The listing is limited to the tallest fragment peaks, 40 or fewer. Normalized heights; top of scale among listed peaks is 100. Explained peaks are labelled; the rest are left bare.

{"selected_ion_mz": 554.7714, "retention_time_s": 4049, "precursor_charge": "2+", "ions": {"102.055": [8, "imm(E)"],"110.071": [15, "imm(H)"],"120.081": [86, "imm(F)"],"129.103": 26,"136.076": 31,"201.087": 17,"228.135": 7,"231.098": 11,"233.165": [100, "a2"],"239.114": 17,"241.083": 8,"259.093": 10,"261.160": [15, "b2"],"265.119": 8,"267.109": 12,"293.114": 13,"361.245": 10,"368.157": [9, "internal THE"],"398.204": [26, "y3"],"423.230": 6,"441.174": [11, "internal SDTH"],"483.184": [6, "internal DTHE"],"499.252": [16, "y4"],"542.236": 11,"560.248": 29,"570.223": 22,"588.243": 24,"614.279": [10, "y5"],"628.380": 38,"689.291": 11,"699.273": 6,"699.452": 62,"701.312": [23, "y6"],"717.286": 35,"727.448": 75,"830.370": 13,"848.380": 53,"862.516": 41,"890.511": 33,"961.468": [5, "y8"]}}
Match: FIFSDTHEL
Posterior probability: 99%
Modifications: none
Intensity explained: 34%
Cleavages seen: 6 of 8
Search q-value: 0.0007
Observed mass: 1107.528 Da

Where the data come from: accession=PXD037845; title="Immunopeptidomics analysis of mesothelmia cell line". The analysed material came from Homo sapiens. There was no protease digestion in this experiment. For these measurements the instrument was Orbitrap Fusion.